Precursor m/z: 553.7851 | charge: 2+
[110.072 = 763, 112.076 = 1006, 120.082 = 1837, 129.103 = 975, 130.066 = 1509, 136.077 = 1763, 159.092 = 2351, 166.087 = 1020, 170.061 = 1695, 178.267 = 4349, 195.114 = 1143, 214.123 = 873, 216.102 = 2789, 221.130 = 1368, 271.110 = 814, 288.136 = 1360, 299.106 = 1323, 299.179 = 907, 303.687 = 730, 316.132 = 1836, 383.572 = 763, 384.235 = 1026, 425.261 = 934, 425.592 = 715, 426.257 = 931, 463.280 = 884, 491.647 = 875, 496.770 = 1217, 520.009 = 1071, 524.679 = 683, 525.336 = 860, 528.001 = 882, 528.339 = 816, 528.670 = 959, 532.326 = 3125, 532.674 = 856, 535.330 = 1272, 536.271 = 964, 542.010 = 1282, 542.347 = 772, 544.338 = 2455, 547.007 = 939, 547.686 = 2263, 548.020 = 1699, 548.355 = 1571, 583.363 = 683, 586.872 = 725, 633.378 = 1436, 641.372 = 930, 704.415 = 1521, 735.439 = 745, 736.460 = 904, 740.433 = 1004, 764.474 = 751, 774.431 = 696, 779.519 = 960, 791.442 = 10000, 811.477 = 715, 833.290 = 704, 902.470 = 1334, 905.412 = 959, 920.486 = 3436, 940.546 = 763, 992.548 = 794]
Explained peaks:
y1 +F 166.087
y4 +PLR 532.326
y5 +T 633.378
y6 +A 704.415
y7 +S 791.442
y8 +E 920.486
b2 +WE 316.132
y8-H2O 902.470
a2 288.136
F immonium 120.082
W immonium 159.092
Peptide call: WESATPLRF
Posterior probability: 0.99
Other possibilities: none
Theoretical neutral mass: 1105.5556 Da
Bond coverage: 6 of 8
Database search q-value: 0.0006
Protein match: Matrix metalloproteinase-14 (MMP14, P50281)
Residues: 151-159
Protein's organism: Homo sapiens
Order not fixed by the main ion series: P6-R8

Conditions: Sample species: Homo sapiens. Experimental condition: clinical group: acute myeloid leukemia; extract: HLA-bound peptides (immunoprecipitation). The analysis was done without digesting the sample with a protease. Acquired with HCD fragmentation.